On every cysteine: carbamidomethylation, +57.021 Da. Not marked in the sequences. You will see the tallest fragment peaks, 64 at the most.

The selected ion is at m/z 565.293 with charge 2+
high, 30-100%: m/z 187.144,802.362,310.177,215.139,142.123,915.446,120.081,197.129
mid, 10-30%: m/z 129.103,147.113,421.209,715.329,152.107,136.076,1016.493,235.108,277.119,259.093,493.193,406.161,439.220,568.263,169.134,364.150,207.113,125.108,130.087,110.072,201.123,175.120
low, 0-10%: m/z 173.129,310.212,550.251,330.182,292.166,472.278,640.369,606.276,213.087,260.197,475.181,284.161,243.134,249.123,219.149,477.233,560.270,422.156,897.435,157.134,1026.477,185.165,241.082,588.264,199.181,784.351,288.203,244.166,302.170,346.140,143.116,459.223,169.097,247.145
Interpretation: LTLSFEEYK
Conf.: 0.99
Lower-ranked matches: none
PTMs: none | Elemental formula: C53H80N10O17 | Calculated mass: 1128.5703 Da | Matched intensity: 79% | Bond coverage: 8 of 8 | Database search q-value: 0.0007 | Neutral mass: 1128.571 Da | Residues the ladder does not order: none
Peak identities:
120.08 → immonium F
129.10 → y1-18
130.09 → y1-17
136.08 → immonium Y
147.11 → y1
173.13 → int LS-28
187.14 → a2
197.13 → b2-18
201.12 → int LS
207.11 → int SF-28
215.14 → b2
235.11 → int SF
241.08 → int EE-18
249.12 → int FE-28
259.09 → int EE
277.12 → int FE
284.16 → int TLS-18
292.17 → y2-18
302.17 → int TLS
310.18 → y2
310.21 → b3-18
346.14 → int SFE-18
364.15 → int SFE
406.16 → int FEE
421.21 → y3-18
422.16 → int EEY
439.22 → y3
477.23 → int LSFE
493.19 → int SFEE
550.25 → y4-18
568.26 → y4
715.33 → y5
784.35 → y6-18
802.36 → y6
897.44 → y7-18
915.45 → y7
1016.49 → y8

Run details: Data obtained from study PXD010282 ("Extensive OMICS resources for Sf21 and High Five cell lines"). Organisms in this study: Spodoptera frugiperda and Trichoplusia ni. The sample: strain: Sf21; material: cells; extract: tryptic peptides, high pH reversed-phase prefractionated; method: MaxQuant Andromeda peak list, HCD FTMS. Digest: trypsin. Charge deconvolution was applied to those fragments whose charge was readable.